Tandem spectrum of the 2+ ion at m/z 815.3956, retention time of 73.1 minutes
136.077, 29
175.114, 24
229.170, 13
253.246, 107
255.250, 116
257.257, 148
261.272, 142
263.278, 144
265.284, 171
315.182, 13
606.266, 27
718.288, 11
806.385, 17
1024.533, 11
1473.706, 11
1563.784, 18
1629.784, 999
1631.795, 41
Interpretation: [+304.2071]-ALENYEPC[+57.0215]SSR 0.60
Identified fragments: 1629.784: p, 136.077: immonium Y, 606.266: y5, 806.385: p-H2O 2+, 718.288: y6-NH3, 1024.533: b6

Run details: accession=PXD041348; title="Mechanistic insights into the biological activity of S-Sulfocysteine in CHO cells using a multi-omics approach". The sample is from Cricetulus griseus. The sample: run type: fraction series; strain: CHO-K1 GS; material: cells; extract: tryptic peptides, high pH reversed-phase fraction; fraction: fraction 1. The proteins had been digested by trypsin. Spectrometer: timsTOF Pro.